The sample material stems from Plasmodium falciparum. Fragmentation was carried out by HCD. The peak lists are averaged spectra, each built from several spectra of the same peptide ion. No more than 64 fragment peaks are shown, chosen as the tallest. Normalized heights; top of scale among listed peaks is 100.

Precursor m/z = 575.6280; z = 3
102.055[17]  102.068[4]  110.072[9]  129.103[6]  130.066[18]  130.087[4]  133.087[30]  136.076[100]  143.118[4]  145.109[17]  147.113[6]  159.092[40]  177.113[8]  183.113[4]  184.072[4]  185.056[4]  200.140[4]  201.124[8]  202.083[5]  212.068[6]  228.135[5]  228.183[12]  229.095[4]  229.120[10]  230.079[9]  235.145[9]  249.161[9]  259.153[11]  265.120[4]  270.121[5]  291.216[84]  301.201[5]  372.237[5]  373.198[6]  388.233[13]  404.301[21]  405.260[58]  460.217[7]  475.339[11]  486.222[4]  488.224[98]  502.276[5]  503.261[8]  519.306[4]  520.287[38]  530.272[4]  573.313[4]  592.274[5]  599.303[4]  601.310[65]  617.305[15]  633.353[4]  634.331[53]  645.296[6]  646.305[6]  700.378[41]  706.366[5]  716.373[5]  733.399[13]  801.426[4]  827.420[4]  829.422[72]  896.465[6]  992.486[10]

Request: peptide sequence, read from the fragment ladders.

The neutral mass calculated from the precursor m/z 575.6280 and charge 3+ is 1723.862 Da.

Reading the y ions from the C-terminus, with water plus a proton (19.018) as the start:
y1 291.216: +272.198 = K(+144.10)
y2 405.260: +114.044 = N
y3 520.287: +115.027 = D
y4 634.331: +114.044 = N
y5 733.399: +99.068 = V
y6 896.465: +163.066 = Y
Delta mass, final y ion to intact peptide (MH+): 828.40 = an unresolved gap

The b series goes from the N-terminus, and its starting value is a proton (1.007):
b1 259.153: +258.146 = N with the terminal +144.10
b2 373.198: +114.045 = N
b3 488.224: +115.026 = D
b4 601.310: +113.086 = L/I
b5 700.378: +99.068 = V
b6 829.422: +129.044 = E
b7 992.486: +163.064 = Y

For the matched peptide, [iTRAQ4plex]-NNDIVEYVNDNK[iTRAQ4plex], the calculated mass is 1723.862 Da. The mass differences alone cannot distinguish L from I.

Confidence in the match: 0.99
Interpreted peaks: 291.216 y_1; 405.260 y_2; 520.287 y_3; 634.331 y_4; 733.399 y_5; 896.465 y_6; 259.153 b_1; 373.198 b_2; 488.224 b_3; 601.310 b_4; 700.378 b_5; 829.422 b_6; 992.486 b_7; 388.233 y_2-NH3; 502.276 y_3-H2O; 503.261 y_3-NH3; 617.305 y_4-NH3; 716.373 y_5-NH3; 573.313 a_4; 801.426 a_6; 201.124 int DI-CO; 202.083 int ND-CO; 229.120 int DI; 230.079 int ND; 102.055 Imm-E; 136.076 Imm-Y; 145.109 cleaved tag